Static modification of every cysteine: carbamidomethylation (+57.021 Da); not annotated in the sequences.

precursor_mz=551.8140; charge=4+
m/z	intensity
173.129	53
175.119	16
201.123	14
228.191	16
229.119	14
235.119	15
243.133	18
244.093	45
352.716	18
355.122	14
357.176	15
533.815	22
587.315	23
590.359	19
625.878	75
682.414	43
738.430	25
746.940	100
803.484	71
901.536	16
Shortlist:
1. GGQGDALIELAIKPHPIYRR	90%
PTMs: none
Mass error: +2.0 ppm
Explained intensity: 76%
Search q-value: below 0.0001
Protein: DnaJ-class molecular chaperone (CCNA_02860, A0A0H3CBN0)
Neutral mass: 2203.227 Da
Fragment matches: 746.940 (y12++), 625.878 (y10++), 803.484 (y13++), 244.093 (int. GDA), 682.414 (y11++), 738.430 (y12-NH3++), 533.815 (y8++), 590.359 (y9++), 352.716 (y5++), 243.133 (int. IE), 175.119 (y1), 357.176 (int. GDAL), 235.119 (int. PH)

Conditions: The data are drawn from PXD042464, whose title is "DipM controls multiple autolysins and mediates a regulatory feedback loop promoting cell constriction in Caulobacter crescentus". Sample: Caulobacter vibrioides. Conditions of this sample: strain: NA1000 derivative; material: cells; extract: anti-FLAG co-immunoprecipitation after formaldehyde crosslinking. Cleavage enzyme: trypsin. Spectra were acquired by HCD fragmentation; the instrument was Q Exactive Plus.